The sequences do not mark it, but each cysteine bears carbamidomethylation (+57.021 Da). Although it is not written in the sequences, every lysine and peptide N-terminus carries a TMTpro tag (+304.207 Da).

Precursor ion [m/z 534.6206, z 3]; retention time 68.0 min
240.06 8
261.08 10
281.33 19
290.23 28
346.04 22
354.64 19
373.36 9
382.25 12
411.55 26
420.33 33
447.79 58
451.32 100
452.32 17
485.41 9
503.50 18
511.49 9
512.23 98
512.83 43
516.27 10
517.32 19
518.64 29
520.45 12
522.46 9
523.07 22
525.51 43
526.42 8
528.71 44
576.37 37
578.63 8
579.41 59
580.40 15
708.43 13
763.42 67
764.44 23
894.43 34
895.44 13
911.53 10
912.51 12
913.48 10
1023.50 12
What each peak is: 451.32 y1 +K | 579.41 y2 +Q | 290.23 y2++ | 708.43 y3 +E | 354.64 y3++ | 420.33 y4++ +M | 763.42 b4 | 382.25 b4++ | 894.43 b5 +M | 447.79 b5++ | 1023.50 b6 +E | 512.23 b6++ | 576.37 b7++ +Q | 373.36 b4-H2O++ | 452.32 y1 M+1 | 580.40 y2 M+1 | 764.44 b4 M+1 | 895.44 b5 M+1
Best hit: QNSEMEQK - 99%
Modifications: only the fixed ones; Calculated monoisotopic mass: 1600.8376 Da; Precursor mass error: +1.5 ppm; Intensity explained: 62%; Bond coverage: 4 of 7; From protein: Golgin subfamily A member 4 (GOLGA4, Q13439); Taxon: Homo sapiens; Neutral mass: 1600.840 Da

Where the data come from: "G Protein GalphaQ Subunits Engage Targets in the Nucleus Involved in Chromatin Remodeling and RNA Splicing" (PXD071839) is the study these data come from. Sample source (organism): Homo sapiens. Sample details: strain: HEK293A; material: cells; extract: streptavidin pulldown of biotinylated proteins; multiplexed conditions: Galphaq(Q209L)-TurboID, Galphaq(wild type)-TurboID, TurboID-CaaX control. The digestion used trypsin. The fragmentation method was CID, and the measurements were made on Orbitrap Fusion. Low-resolution MS/MS; allow 0.5 m/z on fragment masses.